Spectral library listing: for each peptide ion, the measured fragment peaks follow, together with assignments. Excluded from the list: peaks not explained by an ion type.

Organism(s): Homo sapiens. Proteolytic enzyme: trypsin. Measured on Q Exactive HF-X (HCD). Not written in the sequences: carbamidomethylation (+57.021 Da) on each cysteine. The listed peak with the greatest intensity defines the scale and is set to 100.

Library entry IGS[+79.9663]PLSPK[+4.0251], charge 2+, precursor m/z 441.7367
230.181	2	y2-H2O
240.135	1	b3-H3PO4
248.192	7	y2
273.183	2	y5++
307.694	2	y6-H3PO4++
335.223	4	y3
336.204	3	y7-H3PO4++
545.360	5	y5
614.384	2	y6-H3PO4
671.404	12	y7-H3PO4
694.348	4	y6-H2O
712.363	100	y6
769.380	4	y7
ID confidence: almost certain

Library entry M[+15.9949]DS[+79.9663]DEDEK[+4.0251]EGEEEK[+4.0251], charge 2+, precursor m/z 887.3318
245.059	4	b2-H2O
262.171	14	y2-H2O
263.070	24	b2
280.181	18	y2
332.091	11	b3-H3PO4
391.214	9	y3-H2O
409.225	9	y3
447.122	8	b4-H3PO4
576.164	4	b5-H3PO4
595.287	25	y5
615.288	5	y10++
672.803	4	y11++
691.191	9	b6-H3PO4
706.325	8	y6-H2O
707.310	90	y6-NH3
724.331	24	y6
764.829	5	y13-H3PO4++
789.173	5	b6
838.341	100	precursor-H3PO4++
856.462	13	y7
967.485	5	y8-H2O
985.495	18	y8
1082.492	4	y9-H2O
1100.519	14	y9
1229.567	11	y10
1326.577	4	y11-H2O
1344.598	14	y11
1413.623	12	y12-H3PO4
1525.526	4	b13-H3PO4
1528.629	3	y13-H3PO4
ID confidence: almost certain

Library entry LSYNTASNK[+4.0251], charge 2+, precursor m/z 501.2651
201.124	41	b2
216.098	9	internal NT
223.108	21	internal SY-CO
233.093	7	internal SY-H2O
248.156	7	y2-NH3
251.104	6	internal SY
265.182	17	y2
278.114	15	internal YN
335.188	4	y3-NH3
346.177	7	b3-H2O
352.214	38	y3
361.151	7	internal YNT-H2O
365.146	5	internal SYN
374.167	5	internal NTAS
379.162	7	internal YNT
392.694	8	y7-NH3++
423.250	25	y4
506.289	7	y5-H2O
524.299	43	y5
620.332	13	y6-H2O
621.318	19	y6-NH3
638.342	61	y6
784.385	15	y7-NH3
801.405	81	y7
870.426	15	y8-H2O
871.420	15	y8-NH3
888.438	100	y8
ID confidence: almost certain

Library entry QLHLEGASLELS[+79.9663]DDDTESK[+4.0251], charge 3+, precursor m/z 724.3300
201.123	13	internal SL
215.140	13	internal LE-CO
238.171	44	y2
243.134	13	internal LE
251.151	8	internal LH
349.202	8	y3-H2O
361.201	10	b3-H2O
362.183	13	b3-NH3
367.211	9	y3
379.209	25	b3
409.712	23	b8-H2O++
418.720	9	b8++
466.254	7	b9-H2O++
468.261	26	y4
475.266	13	b9++
492.290	13	b4
498.224	22	y9-H3PO4++
583.287	19	y5
603.326	7	b5-H2O
604.315	13	b5-NH3
621.338	19	b5
661.330	11	b6-NH3
678.366	11	b6
698.315	33	y6
731.384	11	b7-H2O
732.372	20	b7-NH3
749.397	41	b7
813.340	27	y7
818.418	75	b8-H2O
836.427	79	b8
882.364	86	y8-H3PO4
931.503	37	b9-H2O
949.515	22	b9
980.337	34	y8
995.448	100	y9-H3PO4
1060.542	18	b10-H2O
1061.534	25	b10-NH3
1078.556	41	b10
1124.488	37	y10-H3PO4
1204.451	10	y10-H2O
ID confidence: almost certain

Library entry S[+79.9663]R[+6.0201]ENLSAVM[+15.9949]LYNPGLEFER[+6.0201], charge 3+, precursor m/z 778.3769
233.134	5	internal M[+15.9949]L-CO
247.112	4	internal VM[+15.9949]
261.127	5	internal M[+15.9949]L
378.164	4	b6-H2O++
413.682	9	b7-H2O++
422.687	4	b7++
427.230	18	y7++
457.251	9	y3
472.223	10	b8++
496.752	8	b9-H3PO4++
537.233	4	b9-NH3++
545.738	11	b9++
586.294	8	y4
588.320	4	b5-H3PO4
675.356	5	b6-H3PO4
686.299	5	b5
699.378	6	y5
746.391	18	b7-H3PO4
755.313	6	b6-H2O
756.404	15	y6
773.339	5	b6
826.363	4	b7-H2O
836.430	5	y7-NH3
844.365	26	b7
853.453	100	y7
943.438	23	b8
949.478	4	y8-H2O
950.471	4	y8-NH3
967.495	52	y8
992.495	12	b9-H3PO4
1090.474	23	b9
1105.582	9	b10-H3PO4
1130.561	33	y9
1203.550	12	b10
1243.644	17	y10
1326.685	5	y11-CH4SO
1382.695	5	b12-H3PO4
1390.665	4	y11
ID confidence: highly likely

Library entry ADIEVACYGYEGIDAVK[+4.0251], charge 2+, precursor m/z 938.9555
201.124	23	internal DI-CO
215.140	10	internal IE-CO
229.118	14	internal DI
243.134	37	internal IE
250.207	9	y2
300.156	40	b3
321.241	18	y3
332.124	22	internal GYE-H2O
350.135	18	internal GYE
357.179	10	internal GIDA
358.162	16	internal DIE
415.185	14	internal EGID
429.200	57	b4
436.271	17	y4
528.267	19	b5
599.302	11	b6
606.381	26	y6
717.410	12	y7-H2O
735.414	15	y7
898.486	14	y8
955.508	62	y9
1118.572	48	y10
1278.604	54	y11
1349.642	100	y12
1448.726	30	y13
1577.742	10	y14
ID confidence: almost certain